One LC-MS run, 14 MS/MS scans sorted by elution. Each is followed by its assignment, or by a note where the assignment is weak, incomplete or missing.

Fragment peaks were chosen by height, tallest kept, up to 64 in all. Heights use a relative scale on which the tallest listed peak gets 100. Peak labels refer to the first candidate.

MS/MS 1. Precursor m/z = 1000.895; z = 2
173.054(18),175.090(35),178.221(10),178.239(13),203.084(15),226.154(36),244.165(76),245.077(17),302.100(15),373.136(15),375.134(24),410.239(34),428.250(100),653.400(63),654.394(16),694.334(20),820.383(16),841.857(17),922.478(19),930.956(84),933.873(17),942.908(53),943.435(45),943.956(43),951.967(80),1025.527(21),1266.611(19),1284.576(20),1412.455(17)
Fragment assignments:
| m/z | ion |
|---|---|
| 244.165 | y2 |
| 428.250 | y4 |
| 653.400 | y6 |
| 820.383 | y7 |
| 203.084 | b2 |
| 375.134 | b4 |
| 226.154 | y2-H2O |
| 410.239 | y4-H2O |
| 1025.527 | y10-H3PO4 |
| 175.090 | a2 |
| 173.054 | GD internal |
| 245.077 | DE internal |
| 302.100 | GDE internal |
Candidate: AMGDEDSGDSDTS[Phospho]PKPSPK (confidence 65%) or AMGDEDSGDS[Phospho]DTSPKPSPK (confidence 15%) or AMGDEDSGDSDT[Phospho]SPKPSPK (confidence 5%)
Too few site-determining ions to place the modification firmly.

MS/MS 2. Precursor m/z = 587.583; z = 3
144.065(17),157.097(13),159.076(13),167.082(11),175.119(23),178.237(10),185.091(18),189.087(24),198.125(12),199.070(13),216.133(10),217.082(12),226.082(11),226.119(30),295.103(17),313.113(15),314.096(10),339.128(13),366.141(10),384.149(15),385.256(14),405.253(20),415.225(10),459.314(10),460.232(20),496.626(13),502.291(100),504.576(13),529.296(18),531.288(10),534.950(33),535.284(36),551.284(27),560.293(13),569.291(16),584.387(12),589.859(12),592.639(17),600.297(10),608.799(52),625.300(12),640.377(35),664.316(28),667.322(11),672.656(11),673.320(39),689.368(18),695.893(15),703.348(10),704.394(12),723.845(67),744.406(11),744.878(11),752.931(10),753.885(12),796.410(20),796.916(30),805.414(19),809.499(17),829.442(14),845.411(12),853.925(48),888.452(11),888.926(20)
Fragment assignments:
| m/z | ion |
|---|---|
| 175.119 | y1 |
| 459.314 | y3 |
| 689.368 | y5 |
| 460.232 | y7++ |
| 217.082 | b2 |
| 551.284 | y9-H3PO4++ |
| 608.799 | y10-H3PO4++ |
| 673.320 | y11-H3PO4++ |
| 723.845 | y12-H3PO4++ |
| 199.070 | b2-H2O |
| 189.087 | a2 |
Candidate: DTTEDS[Phospho]ITEDDKRR (confidence 98%)

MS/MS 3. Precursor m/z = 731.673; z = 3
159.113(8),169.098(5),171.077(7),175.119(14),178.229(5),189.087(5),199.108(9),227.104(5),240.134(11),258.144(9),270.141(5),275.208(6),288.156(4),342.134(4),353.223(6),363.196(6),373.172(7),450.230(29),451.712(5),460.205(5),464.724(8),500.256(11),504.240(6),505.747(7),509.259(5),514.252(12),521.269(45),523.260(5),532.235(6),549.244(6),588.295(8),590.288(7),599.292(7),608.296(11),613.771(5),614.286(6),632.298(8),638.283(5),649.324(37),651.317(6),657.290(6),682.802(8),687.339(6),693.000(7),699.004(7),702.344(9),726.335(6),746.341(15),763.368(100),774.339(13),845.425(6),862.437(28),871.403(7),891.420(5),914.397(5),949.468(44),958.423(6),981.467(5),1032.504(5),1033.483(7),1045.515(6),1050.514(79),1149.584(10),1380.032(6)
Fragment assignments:
| m/z | ion |
|---|---|
| 175.119 | y1 |
| 363.196 | y3 |
| 450.230 | y4 |
| 521.269 | y5 |
| 649.324 | y6 |
| 763.368 | y7 |
| 862.437 | y8 |
| 949.468 | y9 |
| 1050.514 | y10 |
| 1149.584 | y11 |
| 258.144 | b2 |
| 373.172 | b3 |
| 460.205 | b4 |
| 588.295 | b5 |
| 504.240 | y5-NH3 |
| 632.298 | y6-NH3 |
| 746.341 | y7-NH3 |
| 1032.504 | y10-H2O |
| 1033.483 | y10-NH3 |
| 240.134 | b2-H2O |
| 1045.515 | b10-H3PO4 |
| 523.260 | b10-H3PO4++ |
| 613.771 | b11-H2O++ |
| 657.290 | b12-H2O++ |
| 171.077 | TS-H2O internal |
| 189.087 | TS internal |
| 288.156 | TSV internal |
Candidate: KEDSKTS[Phospho]TSVTSVNQASTSR (confidence 35%) or KEDSKT[Phospho]STSVTSVNQASTSR (confidence 35%) or KEDSKTST[Phospho]SVTSVNQASTSR (confidence 15%) or KEDSKTSTS[Phospho]VTSVNQASTSR (confidence 10%)
Too few site-determining ions to place the modification firmly.

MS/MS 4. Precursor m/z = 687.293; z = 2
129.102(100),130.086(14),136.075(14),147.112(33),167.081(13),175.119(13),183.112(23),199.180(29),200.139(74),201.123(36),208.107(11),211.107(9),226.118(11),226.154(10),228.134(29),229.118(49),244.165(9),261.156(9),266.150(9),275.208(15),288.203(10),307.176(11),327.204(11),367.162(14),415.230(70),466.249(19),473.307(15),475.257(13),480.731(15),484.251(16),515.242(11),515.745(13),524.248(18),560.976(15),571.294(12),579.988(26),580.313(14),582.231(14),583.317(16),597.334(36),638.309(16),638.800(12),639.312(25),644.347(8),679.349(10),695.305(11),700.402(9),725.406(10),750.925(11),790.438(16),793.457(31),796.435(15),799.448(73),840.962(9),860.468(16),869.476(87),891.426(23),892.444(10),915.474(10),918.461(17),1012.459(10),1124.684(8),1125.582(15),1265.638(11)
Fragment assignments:
| m/z | ion |
|---|---|
| 147.112 | y1 |
| 261.156 | y2 |
| 415.230 | y4 |
| 582.231 | y5 |
| 695.305 | y6 |
| 891.426 | y8 |
| 229.118 | b2 |
| 129.102 | y1-H2O |
| 130.086 | y1-NH3 |
| 484.251 | y5-H3PO4 |
| 597.334 | y6-H3PO4 |
| 793.457 | y8-H3PO4 |
| 480.731 | y9-H3PO4++ |
| 524.248 | y10-H3PO4++ |
| 211.107 | b2-H2O |
| 201.123 | a2 |
| 638.309 | parent-H3PO4++ |
Candidate: LDSS[Phospho]PVLS[Phospho]PGNK (confidence 95%)

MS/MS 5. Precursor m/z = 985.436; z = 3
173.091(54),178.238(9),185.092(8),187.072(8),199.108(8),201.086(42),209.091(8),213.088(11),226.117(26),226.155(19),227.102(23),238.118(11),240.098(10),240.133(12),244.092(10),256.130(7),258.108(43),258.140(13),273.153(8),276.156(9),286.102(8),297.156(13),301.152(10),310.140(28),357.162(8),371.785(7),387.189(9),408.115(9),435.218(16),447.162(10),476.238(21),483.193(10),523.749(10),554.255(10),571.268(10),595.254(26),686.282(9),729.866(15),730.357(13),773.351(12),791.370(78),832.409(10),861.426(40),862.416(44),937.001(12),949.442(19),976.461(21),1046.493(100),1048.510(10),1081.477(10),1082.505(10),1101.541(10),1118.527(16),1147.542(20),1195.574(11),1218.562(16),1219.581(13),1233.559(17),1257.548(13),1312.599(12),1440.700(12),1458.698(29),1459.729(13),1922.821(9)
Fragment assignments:
| m/z | ion |
|---|---|
| 435.218 | y5 |
| 595.254 | y6 |
| 791.370 | y8 |
| 862.416 | y9 |
| 949.442 | y10 |
| 1046.493 | y11 |
| 523.749 | y11++ |
| 1147.542 | y12 |
| 1218.562 | y13 |
| 273.153 | y3-H2O |
| 773.351 | y8-H2O |
| 387.189 | y8-H2O++ |
| 238.118 | PSA-H2O internal |
| 256.130 | PSA internal |
| 301.152 | GAAT internal |
| 408.115 | PET[Phospho] internal |
Candidate: GSEPET[Phospho]PSEKVEGSNGAATPSAPVC[Carbamidomethyl]GSGSK (confidence 45%) or GSEPETPSEKVEGS[Phospho]NGAATPSAPVC[Carbamidomethyl]GSGSK (confidence 25%) or GSEPETPS[Phospho]EKVEGSNGAATPSAPVC[Carbamidomethyl]GSGSK (confidence 10%) or GS[Phospho]EPETPSEKVEGSNGAATPSAPVC[Carbamidomethyl]GSGSK (confidence 5%)
Too few site-determining ions to place the modification firmly.

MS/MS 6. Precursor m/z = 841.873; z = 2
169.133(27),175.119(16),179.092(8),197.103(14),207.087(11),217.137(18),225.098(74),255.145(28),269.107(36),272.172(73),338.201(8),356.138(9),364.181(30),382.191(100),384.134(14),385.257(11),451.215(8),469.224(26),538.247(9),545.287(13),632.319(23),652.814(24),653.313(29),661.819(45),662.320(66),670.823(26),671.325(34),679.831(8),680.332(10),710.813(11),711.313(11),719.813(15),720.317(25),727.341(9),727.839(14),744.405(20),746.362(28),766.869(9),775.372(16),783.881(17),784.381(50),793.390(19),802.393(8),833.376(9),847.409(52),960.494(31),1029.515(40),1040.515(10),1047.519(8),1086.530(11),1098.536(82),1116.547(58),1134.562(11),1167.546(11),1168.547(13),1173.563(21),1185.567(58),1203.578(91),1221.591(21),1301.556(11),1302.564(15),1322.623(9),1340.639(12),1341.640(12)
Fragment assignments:
| m/z | ion |
|---|---|
| 175.119 | y1 |
| 272.172 | y2 |
| 385.257 | y3 |
| 545.287 | y4 |
| 632.319 | y5 |
| 746.362 | y6 |
| 847.409 | y7 |
| 960.494 | y8 |
| 1301.556 | y11 |
| 719.813 | y12++ |
| 382.191 | b3 |
| 469.224 | b4 |
| 255.145 | y2-NH3 |
| 1029.515 | y9-H3PO4 |
| 1116.547 | y10-H3PO4 |
| 1203.578 | y11-H3PO4 |
| 1340.639 | y12-H3PO4 |
| 670.823 | y12-H3PO4++ |
| 710.813 | y12-H2O++ |
| 364.181 | b3-H2O |
| 451.215 | b4-H2O |
| 538.247 | b5-H2O |
| 217.137 | a2 |
| 197.103 | HS-CO internal |
| 207.087 | HS-H2O internal |
| 225.098 | HS internal |
| 269.107 | MH internal |
| 356.138 | MHS internal |
| 671.325 | y12-H3PO4++ M+1 |
| 711.313 | y12-H2O++ M+1 |
| 720.317 | y12++ M+1 |
| 1302.564 | y11 M+1 |
| 1341.640 | y12-H3PO4 M+1 |
Candidate: LMHSSS[Phospho]LTNSC[Carbamidomethyl]IPR (confidence 55%) or LMHSS[Phospho]SLTNSC[Carbamidomethyl]IPR (confidence 45%)
Too few site-determining ions to place the modification firmly.

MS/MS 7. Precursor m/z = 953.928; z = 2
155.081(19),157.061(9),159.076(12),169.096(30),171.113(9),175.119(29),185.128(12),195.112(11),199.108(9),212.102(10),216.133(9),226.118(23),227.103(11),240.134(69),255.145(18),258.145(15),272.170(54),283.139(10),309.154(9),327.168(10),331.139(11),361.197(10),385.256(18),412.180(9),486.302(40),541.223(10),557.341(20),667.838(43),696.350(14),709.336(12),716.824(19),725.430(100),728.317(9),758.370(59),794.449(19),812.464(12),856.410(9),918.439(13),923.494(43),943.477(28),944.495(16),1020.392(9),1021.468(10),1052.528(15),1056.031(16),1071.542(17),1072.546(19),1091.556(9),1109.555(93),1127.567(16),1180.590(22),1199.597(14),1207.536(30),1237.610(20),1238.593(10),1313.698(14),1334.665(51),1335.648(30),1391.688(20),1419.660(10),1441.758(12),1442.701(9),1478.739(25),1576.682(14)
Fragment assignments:
| m/z | ion |
|---|---|
| 175.119 | y1 |
| 272.170 | y2 |
| 385.256 | y3 |
| 486.302 | y4 |
| 557.341 | y5 |
| 725.430 | y7 |
| 1021.468 | y9 |
| 1207.536 | y11 |
| 716.824 | y14++ |
| 1576.682 | y16 |
| 171.113 | b2 |
| 331.139 | b3 |
| 255.145 | y2-NH3 |
| 794.449 | y8-H3PO4 |
| 923.494 | y9-H3PO4 |
| 1052.528 | y10-H3PO4 |
| 1109.555 | y11-H3PO4 |
| 1180.590 | y12-H3PO4 |
| 1237.610 | y13-H3PO4 |
| 1334.665 | y14-H3PO4 |
| 667.838 | y14-H3PO4++ |
| 1391.688 | y15-H3PO4 |
| 696.350 | y15-H3PO4++ |
| 1478.739 | y16-H3PO4 |
| 155.081 | GP internal |
| 169.096 | PA internal |
| 212.102 | GPG internal |
| 226.118 | PGA internal |
| 240.134 | PAA internal |
| 283.139 | GPGA internal |
| 412.180 | PGAGE internal |
| 541.223 | PGAGEE internal |
Candidate: GLC[Carbamidomethyl]SGPGAGEES[Phospho]PAATLPR (confidence 90%)

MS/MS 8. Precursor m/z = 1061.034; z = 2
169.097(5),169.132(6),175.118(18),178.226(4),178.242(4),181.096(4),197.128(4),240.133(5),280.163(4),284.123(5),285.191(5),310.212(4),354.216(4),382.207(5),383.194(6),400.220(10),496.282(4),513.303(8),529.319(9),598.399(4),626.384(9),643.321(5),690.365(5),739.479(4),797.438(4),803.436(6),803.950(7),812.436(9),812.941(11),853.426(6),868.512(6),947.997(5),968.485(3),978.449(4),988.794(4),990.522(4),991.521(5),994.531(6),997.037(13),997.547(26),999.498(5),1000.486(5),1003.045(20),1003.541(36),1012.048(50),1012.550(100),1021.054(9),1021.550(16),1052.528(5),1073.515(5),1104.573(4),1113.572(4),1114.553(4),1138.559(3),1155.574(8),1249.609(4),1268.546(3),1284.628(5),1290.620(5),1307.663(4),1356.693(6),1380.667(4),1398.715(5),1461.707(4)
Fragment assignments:
| m/z | ion |
|---|---|
| 175.118 | y1 |
| 529.319 | y4 |
| 968.485 | y17++ |
| 285.191 | b3 |
| 400.220 | b4 |
| 513.303 | b5 |
| 626.384 | b6 |
| 739.479 | b7 |
| 868.512 | b8 |
| 999.498 | y9-H3PO4 |
| 1155.574 | y11-H3PO4 |
| 1284.628 | y12-H3PO4 |
| 812.436 | y15-H3PO4++ |
| 947.997 | y18-H3PO4++ |
| 169.097 | b2-NH3 |
| 382.207 | b4-H2O |
| 383.194 | b4-NH3 |
| 496.282 | b5-NH3 |
| 1012.048 | parent-H3PO4++ |
| 1052.528 | parent-NH3++ |
| 812.941 | y15-H3PO4++ M+1 |
| 1012.550 | parent-H3PO4++ M+1 |
Candidate: KGVDLLLEGVQGESS[Phospho]PTRR (confidence 70%) or KGVDLLLEGVQGES[Phospho]SPTRR (confidence 15%)
Too few site-determining ions to place the modification firmly.

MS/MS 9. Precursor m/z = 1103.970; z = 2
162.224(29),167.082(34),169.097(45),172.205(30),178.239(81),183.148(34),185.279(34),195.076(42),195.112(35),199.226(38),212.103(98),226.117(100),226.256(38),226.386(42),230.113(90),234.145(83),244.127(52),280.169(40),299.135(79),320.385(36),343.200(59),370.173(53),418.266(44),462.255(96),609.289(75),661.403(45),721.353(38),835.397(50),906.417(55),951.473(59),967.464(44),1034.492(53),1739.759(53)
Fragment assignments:
| m/z | ion |
|---|---|
| 234.145 | y2 |
| 462.255 | y4 |
| 721.353 | y6 |
| 835.397 | y7 |
| 1034.492 | y9 |
| 1739.759 | y15 |
| 230.113 | b2 |
| 212.103 | b2-H2O |
| 299.135 | b3-H3PO4 |
| 370.173 | b4-H3PO4 |
| 169.097 | AP internal |
Candidate: TQS[Phospho]APNFTDMQANC[Carbamidomethyl]VDISK (confidence 65%) or T[Phospho]QSAPNFTDMQANC[Carbamidomethyl]VDISK (confidence 20%) or TQSAPNFT[Phospho]DMQANC[Carbamidomethyl]VDISK (confidence 5%)
Too few site-determining ions to place the modification firmly.

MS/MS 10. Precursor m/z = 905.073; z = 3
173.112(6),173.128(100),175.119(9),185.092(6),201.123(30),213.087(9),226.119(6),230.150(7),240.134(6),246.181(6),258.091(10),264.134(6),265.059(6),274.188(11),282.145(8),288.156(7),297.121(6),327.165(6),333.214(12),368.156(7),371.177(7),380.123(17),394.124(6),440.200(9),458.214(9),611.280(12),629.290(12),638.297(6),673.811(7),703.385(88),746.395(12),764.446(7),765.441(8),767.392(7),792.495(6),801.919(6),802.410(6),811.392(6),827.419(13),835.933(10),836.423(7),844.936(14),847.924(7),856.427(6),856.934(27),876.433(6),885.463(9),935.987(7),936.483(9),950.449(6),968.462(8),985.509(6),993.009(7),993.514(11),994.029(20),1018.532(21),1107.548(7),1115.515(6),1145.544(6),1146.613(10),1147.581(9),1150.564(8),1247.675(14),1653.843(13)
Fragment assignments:
| m/z | ion |
|---|---|
| 246.181 | y2 |
| 333.214 | y3 |
| 703.385 | y6 |
| 1018.532 | y9 |
| 1146.613 | y10 |
| 1247.675 | y11 |
| 201.123 | b2 |
| 288.156 | b3 |
| 844.936 | y16-H3PO4++ |
| 327.165 | b4-H2O |
| 629.290 | b7-H3PO4 |
| 173.128 | a2 |
| 230.150 | TK internal |
| 258.091 | PC[Carbamidomethyl] internal |
| 371.177 | IPC[Carbamidomethyl] internal |
Candidate: SLSGS[Phospho]TNTVSS[Phospho]EGVTKDSIPC[Carbamidomethyl]LSVK (confidence 15%) or SLSGS[Phospho]TNTVS[Phospho]SEGVTKDSIPC[Carbamidomethyl]LSVK (confidence 15%) or SLSGST[Phospho]NTVSS[Phospho]EGVTKDSIPC[Carbamidomethyl]LSVK (confidence 15%) or SLSGST[Phospho]NTVS[Phospho]SEGVTKDSIPC[Carbamidomethyl]LSVK (confidence 15%) or none of these (confidence 40%)
Too few site-determining ions to place the modification firmly.

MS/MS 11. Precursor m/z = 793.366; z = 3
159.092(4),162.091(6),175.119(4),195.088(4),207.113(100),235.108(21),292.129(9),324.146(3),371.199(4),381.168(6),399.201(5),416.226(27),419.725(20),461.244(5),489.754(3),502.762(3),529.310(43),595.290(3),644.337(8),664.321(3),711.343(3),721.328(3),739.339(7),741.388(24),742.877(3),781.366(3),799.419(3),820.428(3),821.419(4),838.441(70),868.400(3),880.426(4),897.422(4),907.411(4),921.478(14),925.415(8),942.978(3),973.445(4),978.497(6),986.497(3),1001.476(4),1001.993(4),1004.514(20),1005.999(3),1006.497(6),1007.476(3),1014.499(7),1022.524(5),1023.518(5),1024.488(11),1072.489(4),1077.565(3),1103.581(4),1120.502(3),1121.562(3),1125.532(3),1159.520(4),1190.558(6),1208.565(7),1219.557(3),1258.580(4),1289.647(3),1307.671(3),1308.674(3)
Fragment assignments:
| m/z | ion |
|---|---|
| 175.119 | y1 |
| 416.226 | y4 |
| 529.310 | y5 |
| 644.337 | y6 |
| 741.388 | y7 |
| 371.199 | y7++ |
| 838.441 | y8 |
| 419.725 | y8++ |
| 1120.502 | y10 |
| 1072.489 | y20++ |
| 235.108 | b2 |
| 292.129 | b3 |
| 973.445 | b10 |
| 1159.520 | b11 |
| 1258.580 | b12 |
| 399.201 | y4-NH3 |
| 820.428 | y8-H2O |
| 821.419 | y8-NH3 |
| 921.478 | y9-H3PO4 |
| 461.244 | y9-H3PO4++ |
| 1022.524 | y10-H3PO4 |
| 1307.671 | y12-H3PO4 |
| 1023.518 | y20-H3PO4++ |
| 207.113 | a2 |
| 195.088 | GH internal |
| 324.146 | HW internal |
| 381.168 | GHW internal |
| 159.092 | immonium W |
| 1308.674 | y12-H3PO4 M+1 |
Candidate: SFGSGTELGHWVTT[Phospho]PPDIPGSR (confidence 98%)

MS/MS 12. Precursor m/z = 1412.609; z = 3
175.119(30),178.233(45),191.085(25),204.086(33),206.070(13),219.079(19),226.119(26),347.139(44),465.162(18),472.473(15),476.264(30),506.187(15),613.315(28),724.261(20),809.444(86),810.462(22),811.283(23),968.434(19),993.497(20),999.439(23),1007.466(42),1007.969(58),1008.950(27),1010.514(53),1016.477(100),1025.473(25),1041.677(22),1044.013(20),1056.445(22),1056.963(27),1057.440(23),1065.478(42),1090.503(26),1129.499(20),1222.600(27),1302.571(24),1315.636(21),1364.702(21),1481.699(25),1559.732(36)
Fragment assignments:
| m/z | ion |
|---|---|
| 175.119 | y1 |
| 476.264 | y4 |
| 613.315 | y5 |
| 809.444 | y7 |
| 1010.514 | y9 |
| 1222.600 | y11 |
| 1065.478 | y19++ |
| 219.079 | b2 |
| 347.139 | b3 |
| 724.261 | b6 |
| 993.497 | y9-NH3 |
| 1016.477 | y19-H3PO4++ |
| 1056.445 | y19-H2O++ |
| 1056.963 | y19-NH3++ |
| 191.085 | a2 |
| 506.187 | QFDD internal |
Candidate: SMQFDDS[Phospho]IGVLQANSQGFTPPGMDRSS[Phospho]PDNSPVHGMLR (confidence 30%) or SMQFDDSIGVLQANSQGFT[Phospho]PPGMDRSS[Phospho]PDNSPVHGMLR (confidence 25%) or SMQFDDSIGVLQANS[Phospho]QGFTPPGMDRSS[Phospho]PDNSPVHGMLR (confidence 20%) or SMQFDDS[Phospho]IGVLQANSQGFTPPGMDRS[Phospho]SPDNSPVHGMLR (confidence 5%) or none of these (confidence 20%)
Too few site-determining ions to place the modification firmly.

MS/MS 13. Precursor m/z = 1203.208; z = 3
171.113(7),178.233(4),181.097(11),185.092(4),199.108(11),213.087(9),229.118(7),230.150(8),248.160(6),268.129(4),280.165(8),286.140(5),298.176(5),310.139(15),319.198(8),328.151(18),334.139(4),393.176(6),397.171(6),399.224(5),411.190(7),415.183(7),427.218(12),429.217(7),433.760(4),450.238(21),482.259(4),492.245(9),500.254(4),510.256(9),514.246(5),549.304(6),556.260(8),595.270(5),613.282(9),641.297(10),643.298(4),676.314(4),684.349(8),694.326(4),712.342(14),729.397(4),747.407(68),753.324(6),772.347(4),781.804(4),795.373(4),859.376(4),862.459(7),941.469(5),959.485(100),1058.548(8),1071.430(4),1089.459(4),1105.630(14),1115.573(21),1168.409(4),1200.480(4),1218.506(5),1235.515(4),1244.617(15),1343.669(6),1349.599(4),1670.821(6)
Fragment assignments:
| m/z | ion |
|---|---|
| 248.160 | y2 |
| 319.198 | y3 |
| 450.238 | y4 |
| 549.304 | y5 |
| 747.407 | y7 |
| 959.485 | y9 |
| 1058.548 | y10 |
| 1115.573 | y11 |
| 1244.617 | y12 |
| 1670.821 | y16 |
| 676.314 | b5 |
| 230.150 | y2-H2O |
| 729.397 | y7-H2O |
| 941.469 | y9-H2O |
| 772.347 | b6-H2O |
| 859.376 | b7-H3PO4 |
| 1168.409 | b9-H2O |
| 1235.515 | b10-H3PO4 |
| 334.139 | a3 |
| 171.113 | PT-CO internal |
| 181.097 | PT-H2O internal |
| 185.092 | SP internal |
| 199.108 | PT internal |
| 213.087 | PD internal |
| 229.118 | ID internal |
| 268.129 | SPT-H2O internal |
| 280.165 | PTV-H2O internal |
| 286.140 | SPT internal |
| 298.176 | PTV internal |
| 310.139 | PDP internal |
| 328.151 | PTE internal |
| 411.190 | PDPT internal |
| 415.183 | SPTE internal |
| 427.218 | PTEV internal |
| 429.217 | PTVM internal |
| 500.254 | PTVMA internal |
| 510.256 | PDPTV internal |
| 556.260 | PTEVE internal |
| 613.282 | PTEVEG internal |
| 641.297 | PDPTVM internal |
Candidate: EMTKWNS[Phospho]NDFIDAFASPTEVEGVPDPTVMATK (confidence 50%) or EMTKWNSNDFIDAFAS[Phospho]PTEVEGVPDPTVMATK (confidence 30%) or EMT[Phospho]KWNSNDFIDAFASPTEVEGVPDPTVMATK (confidence 5%)
Too few site-determining ions to place the modification firmly.

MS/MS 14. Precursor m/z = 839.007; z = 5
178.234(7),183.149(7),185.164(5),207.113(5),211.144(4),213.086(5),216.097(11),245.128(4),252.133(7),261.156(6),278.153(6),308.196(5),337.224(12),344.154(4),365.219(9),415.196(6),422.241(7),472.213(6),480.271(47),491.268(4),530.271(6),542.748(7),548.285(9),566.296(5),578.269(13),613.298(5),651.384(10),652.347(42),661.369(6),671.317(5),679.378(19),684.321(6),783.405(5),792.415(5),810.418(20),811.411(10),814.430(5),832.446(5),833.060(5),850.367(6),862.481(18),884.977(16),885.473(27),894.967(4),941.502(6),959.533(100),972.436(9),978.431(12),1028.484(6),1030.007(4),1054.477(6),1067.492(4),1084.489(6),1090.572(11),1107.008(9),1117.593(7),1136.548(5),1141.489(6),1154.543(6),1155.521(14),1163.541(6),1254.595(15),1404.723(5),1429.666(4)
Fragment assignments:
| m/z | ion |
|---|---|
| 261.156 | y2 |
| 278.153 | y4++ |
| 652.347 | y5 |
| 862.481 | y7 |
| 959.533 | y8 |
| 480.271 | y8++ |
| 1090.572 | y9 |
| 1404.723 | y13 |
| 884.977 | y17++ |
| 216.097 | b2 |
| 344.154 | b3 |
| 472.213 | b4 |
| 1084.489 | b9 |
| 542.748 | b9++ |
| 1155.521 | b10 |
| 578.269 | b10++ |
| 1254.595 | b11 |
| 671.317 | b12++ |
| 183.149 | IP-CO internal |
| 211.144 | IP internal |
| 245.128 | PF internal |
| 252.133 | PGP internal |
| 308.196 | PPL internal |
| 365.219 | IPGP internal |
| 422.241 | PGPLG internal |
| 885.473 | y17++ M+1 |
Candidate: SQQQKPEEEAVSSSQS[Phospho]PTATEIPGPLGSGLMPPLPFFNK (confidence 55%) or SQQQKPEEEAVSSS[Phospho]QSPTATEIPGPLGSGLMPPLPFFNK (confidence 10%) or SQQQKPEEEAVSS[Phospho]SQSPTATEIPGPLGSGLMPPLPFFNK (confidence 10%) or none of these (confidence 25%)
Too few site-determining ions to place the modification firmly.

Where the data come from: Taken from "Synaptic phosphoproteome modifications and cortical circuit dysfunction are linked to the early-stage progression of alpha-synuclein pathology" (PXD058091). The sample under study is from Mus musculus. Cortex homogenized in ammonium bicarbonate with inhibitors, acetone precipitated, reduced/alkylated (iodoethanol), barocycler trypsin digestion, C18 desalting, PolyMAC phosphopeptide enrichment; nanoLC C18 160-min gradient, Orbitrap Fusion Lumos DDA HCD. Sample details: strain: C57; material: sensorimotor cortex homogenate; treatment: alpha-synuclein preformed fibrils; time: 3 months post-injection; extract: phosphopeptide enrichment (PolyMAC). For digestion, trypsin was used. Spectra were recorded on Orbitrap Fusion Lumos using HCD fragmentation.